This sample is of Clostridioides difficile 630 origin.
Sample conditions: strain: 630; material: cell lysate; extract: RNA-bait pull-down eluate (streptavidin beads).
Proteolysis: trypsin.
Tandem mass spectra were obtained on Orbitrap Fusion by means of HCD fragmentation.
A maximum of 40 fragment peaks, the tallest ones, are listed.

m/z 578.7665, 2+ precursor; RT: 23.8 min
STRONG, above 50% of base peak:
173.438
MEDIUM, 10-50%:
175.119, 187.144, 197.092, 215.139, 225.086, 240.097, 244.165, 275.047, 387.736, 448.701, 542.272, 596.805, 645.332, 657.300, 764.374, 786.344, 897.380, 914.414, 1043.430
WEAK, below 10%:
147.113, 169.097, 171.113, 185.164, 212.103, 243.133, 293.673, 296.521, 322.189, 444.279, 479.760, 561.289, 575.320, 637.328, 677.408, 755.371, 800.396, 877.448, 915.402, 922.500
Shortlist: {"IEQEDGYFR": "99%"}
Formula: C51H73N13O18
Theoretical neutral mass: 1155.5197 Da
Bond coverage: 7 of 8
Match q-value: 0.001
Protein's organism: Clostridioides difficile
Measured neutral mass: 1155.518 Da
Order taken from the database: G6-Y7
Annotation:
* 175.12 = y(1)
* 215.14 = a(2)
* 243.13 = b(2)
* 322.19 = y(2)
* 448.70 = y(7)-H2O²⁺
* 542.27 = y(4)
* 657.30 = y(5)
* 786.34 = y(6)
* 897.38 = y(7)-NH3
* 914.41 = y(7)
* 1043.43 = y(8)